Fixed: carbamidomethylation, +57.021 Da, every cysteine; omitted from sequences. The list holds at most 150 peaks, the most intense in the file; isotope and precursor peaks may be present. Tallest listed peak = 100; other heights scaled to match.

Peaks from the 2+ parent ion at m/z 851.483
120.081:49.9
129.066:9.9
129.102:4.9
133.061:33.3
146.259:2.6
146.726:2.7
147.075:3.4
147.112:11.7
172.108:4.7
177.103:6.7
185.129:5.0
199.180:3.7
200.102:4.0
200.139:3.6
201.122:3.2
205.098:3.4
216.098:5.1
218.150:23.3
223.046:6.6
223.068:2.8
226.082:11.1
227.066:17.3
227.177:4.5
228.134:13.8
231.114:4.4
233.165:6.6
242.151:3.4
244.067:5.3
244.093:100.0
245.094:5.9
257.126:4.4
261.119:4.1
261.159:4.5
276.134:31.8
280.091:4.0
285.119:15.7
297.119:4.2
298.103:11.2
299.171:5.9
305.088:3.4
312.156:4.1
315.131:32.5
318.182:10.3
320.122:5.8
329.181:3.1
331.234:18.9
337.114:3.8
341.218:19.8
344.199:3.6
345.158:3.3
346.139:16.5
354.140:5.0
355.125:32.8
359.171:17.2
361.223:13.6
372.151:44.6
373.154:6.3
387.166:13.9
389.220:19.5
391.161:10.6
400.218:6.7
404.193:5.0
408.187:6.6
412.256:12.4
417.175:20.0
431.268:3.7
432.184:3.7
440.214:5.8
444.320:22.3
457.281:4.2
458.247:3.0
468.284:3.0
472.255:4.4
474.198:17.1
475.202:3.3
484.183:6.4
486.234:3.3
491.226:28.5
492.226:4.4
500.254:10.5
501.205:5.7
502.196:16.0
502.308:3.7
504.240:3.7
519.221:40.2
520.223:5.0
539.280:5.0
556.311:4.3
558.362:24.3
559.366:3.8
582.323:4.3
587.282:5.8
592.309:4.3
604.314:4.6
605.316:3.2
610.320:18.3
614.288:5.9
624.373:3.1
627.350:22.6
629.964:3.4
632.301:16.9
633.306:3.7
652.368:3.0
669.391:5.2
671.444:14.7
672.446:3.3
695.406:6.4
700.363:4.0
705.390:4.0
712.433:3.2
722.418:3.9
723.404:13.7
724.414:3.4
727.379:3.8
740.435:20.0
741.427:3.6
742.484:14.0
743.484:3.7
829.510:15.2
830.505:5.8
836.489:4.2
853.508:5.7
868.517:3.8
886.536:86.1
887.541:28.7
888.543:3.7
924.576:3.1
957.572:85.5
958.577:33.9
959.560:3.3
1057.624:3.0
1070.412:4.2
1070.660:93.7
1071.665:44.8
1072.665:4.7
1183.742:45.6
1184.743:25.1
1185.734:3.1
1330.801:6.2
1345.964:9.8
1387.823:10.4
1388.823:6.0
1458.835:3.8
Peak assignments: 147.11 -> y1 +K | 218.15 -> y2 +A | 331.23 -> y3 +L | 444.32 -> y4 +L | 558.36 -> y5 +N | 671.44 -> y6 +L | 742.48 -> y7 +A | 829.51 -> y8 +S | 886.54 -> y9 +G | 957.57 -> y10 +A | 1070.66 -> y11 +L | 1183.74 -> y12 +I | 1330.80 -> y13 +F | 1387.82 -> y14 +G | 244.09 -> b2 +DQ | 315.13 -> b3 +A | 372.15 -> b4 +G | 519.22 -> b5 +F | 632.30 -> b6 +I | 129.10 -> y1-H2O | 200.14 -> y2-H2O | 201.12 -> y2-NH3 | 868.52 -> y9-H2O | 226.08 -> b2-H2O | 227.07 -> b2-NH3 | 297.12 -> b3-H2O | 298.10 -> b3-NH3 | 354.14 -> b4-H2O | 355.13 -> b4-NH3 | 501.21 -> b5-H2O | 502.20 -> b5-NH3 | 614.29 -> b6-H2O | 727.38 -> b7-H2O | 216.10 -> a2 | 491.23 -> a5 | 129.07 -> int. AG | 172.11 -> int. QA-CO | 177.10 -> int. GF-CO | 185.13 -> int. LA | 199.18 -> int. IL-CO | 200.10 -> int. QA | 205.10 -> int. GF | 227.18 -> int. IL | 228.13 -> int. LN | 233.17 -> int. FI-CO | 242.15 -> int. LAG | 257.13 -> int. QAG | 261.16 -> int. FI | 276.13 -> int. AGF | 299.17 -> int. ALN | 318.18 -> int. GFI | 329.18 -> int. LAGS | 341.22 -> int. LNL | 389.22 -> int. AGFI | 404.19 -> int. QAGF | 412.26 -> int. ALNL | 431.27 -> int. GFIL | 120.08 -> immonium F | 245.09 -> b2 iso1 | 373.15 -> b4 iso1 | 492.23 -> a5 iso1 | 520.22 -> b5 iso1 | 559.37 -> y5 iso1 | 633.31 -> b6 iso1 | 672.45 -> y6 iso1 | 743.48 -> y7 iso1 | 887.54 -> y9 iso1 | 888.54 -> y9 iso2 | 958.58 -> y10 iso1 | 1071.67 -> y11 iso1 | 1072.67 -> y11 iso2 | 1184.74 -> y12 iso1 | 1388.82 -> y14 iso1
Proposed sequence: DQAGFILAGSALNLLAK (confidence 99%)
PTMs: none; Formula: C77H128N20O23; Backbone bonds with an ion: 15 of 16; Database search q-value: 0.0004; Protein: Aconitate hydratase, mitochondrial (SMACR_05601, A0A8S8ZDA9); Position in protein: 791-807; Organism: Sordaria macrospora

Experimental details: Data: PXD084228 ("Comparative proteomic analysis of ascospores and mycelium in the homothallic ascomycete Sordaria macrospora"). Source organism: Sordaria macrospora. Conditions of this sample: genotype: wild type; medium: SWG medium. Enzyme: trypsin. Acquired on Q Exactive HF with HCD.